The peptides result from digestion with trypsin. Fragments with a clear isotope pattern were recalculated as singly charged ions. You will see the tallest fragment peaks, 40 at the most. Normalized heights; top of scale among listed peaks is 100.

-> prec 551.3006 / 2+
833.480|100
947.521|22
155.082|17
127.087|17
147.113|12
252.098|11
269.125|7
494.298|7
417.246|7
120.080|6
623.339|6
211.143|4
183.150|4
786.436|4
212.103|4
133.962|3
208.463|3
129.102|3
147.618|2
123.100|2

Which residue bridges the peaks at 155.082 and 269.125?
Between the peaks lies a gap of 114.043, matching asparagine (N), for which the residue mass is 114.043.

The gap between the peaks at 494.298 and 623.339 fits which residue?
That is a gap of 129.041, so it matches glutamate (E) (residue mass 129.043).

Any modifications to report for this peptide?
No.

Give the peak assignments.
y1 +K (147.113); y4 +SFL (494.298); y5 +E (623.339); y7 +PL (833.480); y7++ (417.246); y8 +N (947.521); b2 +GP (155.082); b3 +N (269.125); y1-H2O (129.102); b3-NH3 (252.098); a2 (127.087); int PL-CO (183.150); int PL (211.143); int PN (212.103); Imm-F (120.080)

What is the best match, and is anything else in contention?
GPNPLESFLK (99%)

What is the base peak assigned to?
m/z 833.480 is y7: the last 7 residues (PLESFLK), charge 1+.

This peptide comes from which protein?
SPARC-related modular calcium-binding protein 1 isoform X1 (LOC118268072, A0A9R0D356, Spodoptera frugiperda), residues 567 to 576 (other genes whose proteins hold it: 2).

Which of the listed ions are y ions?
y1, y4, y5, y7 and y8.

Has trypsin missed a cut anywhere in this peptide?
It has none.